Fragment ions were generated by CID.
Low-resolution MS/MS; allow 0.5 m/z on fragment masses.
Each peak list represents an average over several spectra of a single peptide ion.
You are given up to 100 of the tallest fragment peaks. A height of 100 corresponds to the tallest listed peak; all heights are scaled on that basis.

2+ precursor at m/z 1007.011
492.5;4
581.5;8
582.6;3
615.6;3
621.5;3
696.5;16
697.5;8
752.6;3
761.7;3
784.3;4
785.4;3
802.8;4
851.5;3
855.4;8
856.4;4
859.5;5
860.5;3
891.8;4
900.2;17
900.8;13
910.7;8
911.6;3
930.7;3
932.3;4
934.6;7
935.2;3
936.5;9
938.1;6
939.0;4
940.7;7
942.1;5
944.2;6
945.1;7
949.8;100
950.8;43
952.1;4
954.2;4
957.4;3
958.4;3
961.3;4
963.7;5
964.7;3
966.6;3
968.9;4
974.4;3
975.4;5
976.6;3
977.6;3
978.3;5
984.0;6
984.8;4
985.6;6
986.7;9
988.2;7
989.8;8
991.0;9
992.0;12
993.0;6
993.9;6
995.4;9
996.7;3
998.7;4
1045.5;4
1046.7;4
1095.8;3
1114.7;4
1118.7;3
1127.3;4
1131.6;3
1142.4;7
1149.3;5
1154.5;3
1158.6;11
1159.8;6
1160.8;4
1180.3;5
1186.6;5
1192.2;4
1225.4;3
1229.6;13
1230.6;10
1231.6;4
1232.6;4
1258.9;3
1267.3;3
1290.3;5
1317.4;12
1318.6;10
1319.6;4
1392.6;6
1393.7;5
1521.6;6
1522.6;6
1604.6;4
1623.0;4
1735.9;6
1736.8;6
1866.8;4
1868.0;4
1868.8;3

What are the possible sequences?
#1 DVPRLDYWLAYETIMK, 99%

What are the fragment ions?
  581.5 b5
  582.6 b5 13C
  621.5 y5
  696.5 b6
  697.5 b6 13C
  784.3 y6
  785.4 y6 13C
  855.4 y7
  856.4 y7 13C
  859.5 b7
  860.5 b7 13C
  900.2 y14++
  949.8 y15++
  1045.5 b8
  1154.5 y9
  1158.6 b9
  1229.6 b10
  1230.6 b10 13C
  1317.4 y10
  1318.6 y10 13C
  1392.6 b11
  1393.7 b11 13C
  1521.6 b12
  1522.6 b12 13C
  1735.9 b14
  1736.8 b14 13C
  1866.8 b15
  1868.0 b15 13C

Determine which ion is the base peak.
The ion at m/z 949.8 is y15++, corresponding to the last 15 residues (VPRLDYWLAYETIMK), charge 2+.

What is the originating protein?
L-gulonolactone oxidase (Gulo, P10867), residues 373 to 388.

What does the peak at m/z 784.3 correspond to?
Assignment for m/z 784.3: y6, i.e. the last 6 residues (YETIMK), charge 1+.

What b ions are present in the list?
b5, b6, b7, b8, b9, b10, b11, b12, b14 and b15.